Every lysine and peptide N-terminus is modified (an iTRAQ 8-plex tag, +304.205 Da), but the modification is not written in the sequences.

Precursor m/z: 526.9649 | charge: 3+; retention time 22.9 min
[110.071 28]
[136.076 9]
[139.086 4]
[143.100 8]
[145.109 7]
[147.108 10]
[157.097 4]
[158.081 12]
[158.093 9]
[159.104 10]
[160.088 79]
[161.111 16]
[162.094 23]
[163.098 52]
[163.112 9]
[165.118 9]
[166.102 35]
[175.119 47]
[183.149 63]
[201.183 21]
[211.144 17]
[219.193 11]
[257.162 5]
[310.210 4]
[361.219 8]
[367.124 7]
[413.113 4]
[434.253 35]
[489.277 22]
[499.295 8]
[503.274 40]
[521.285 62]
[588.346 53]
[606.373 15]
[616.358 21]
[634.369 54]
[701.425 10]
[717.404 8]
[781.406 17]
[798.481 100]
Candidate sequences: {"ESLM(ox)PIVQSVR": 0.99}
Modifications: oxidation on M4
Formula: C61[13C]7H119N18[15N]O21S
Monoisotopic mass: 1577.8754 Da
Explained intensity: 62%
Protein match: Apolipoprotein A-I-1-like (A0A3Q1F658)
Position in protein: 164-174
Observed mass: 1577.873 Da
Matched peaks: 798.481 [y7+], 183.149 [internal PI-CO], 521.285 [b2+], 634.369 [b3+], 588.346 [y5+], 175.119 [y1+], 503.274 [b2-H2O+], 434.253 [b1+], 489.277 [y4+], 616.358 [b3-H2O+], 781.406 [b4+], 211.144 [internal PI], 606.373 [a3+], 701.425 [y6+], 158.093 [y1-NH3+], 361.219 [y3+], 717.404 [b4-CH4SO+], 257.162 [y2-NH3+], 310.210 [internal PIV]

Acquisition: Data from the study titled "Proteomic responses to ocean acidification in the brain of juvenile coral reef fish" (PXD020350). The specimen is from Acanthochromis polyacanthus. Sample conditions: material: whole brain; time: juvenile, 5 weeks old; extract: protein, tryptic peptides, SCX fractionated; mixed channels: control and elevated CO2 (short-term, long-term, inter-generational) for sensitive and tolerant parental phenotypes. Enzyme: trypsin. The instrument used was Q Exactive HF.